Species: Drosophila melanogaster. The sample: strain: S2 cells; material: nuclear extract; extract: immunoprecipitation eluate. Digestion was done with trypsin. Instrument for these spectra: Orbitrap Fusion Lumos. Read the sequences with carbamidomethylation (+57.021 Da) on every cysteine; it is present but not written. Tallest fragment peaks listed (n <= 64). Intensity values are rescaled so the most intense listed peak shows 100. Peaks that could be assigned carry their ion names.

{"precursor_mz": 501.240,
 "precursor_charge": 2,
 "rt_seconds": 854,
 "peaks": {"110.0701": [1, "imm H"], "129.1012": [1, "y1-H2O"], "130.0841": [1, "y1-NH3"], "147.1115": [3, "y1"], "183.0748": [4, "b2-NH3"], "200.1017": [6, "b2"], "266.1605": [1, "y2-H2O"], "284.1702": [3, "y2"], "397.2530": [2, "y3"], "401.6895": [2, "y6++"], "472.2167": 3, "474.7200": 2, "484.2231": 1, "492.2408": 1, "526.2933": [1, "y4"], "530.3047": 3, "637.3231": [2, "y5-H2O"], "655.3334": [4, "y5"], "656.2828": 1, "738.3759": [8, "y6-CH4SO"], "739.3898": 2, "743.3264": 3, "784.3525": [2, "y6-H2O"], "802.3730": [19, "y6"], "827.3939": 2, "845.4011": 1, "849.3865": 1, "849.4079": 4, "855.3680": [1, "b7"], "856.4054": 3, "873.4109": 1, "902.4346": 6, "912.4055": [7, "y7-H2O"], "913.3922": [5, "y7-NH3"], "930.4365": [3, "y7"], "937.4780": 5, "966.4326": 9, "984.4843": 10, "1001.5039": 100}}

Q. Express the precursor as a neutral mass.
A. 1000.465 Da. Working: subtract the proton mass 1.00728 from the m/z, then multiply by 2.

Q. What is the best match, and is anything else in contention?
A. AQM[Oxidation]EELHK
Est. probability: 99%

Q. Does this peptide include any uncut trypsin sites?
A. Missed cleavages: none.

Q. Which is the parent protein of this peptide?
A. Mitochondrial import receptor subunit TOM22 homolog (mge, Q9VZL1), residues 114 to 121.

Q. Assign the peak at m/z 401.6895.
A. The identity of the m/z 401.6895 peak is y6++: the last 6 residues (MEELHK), charge 2+.

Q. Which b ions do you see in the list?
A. b2 and b7.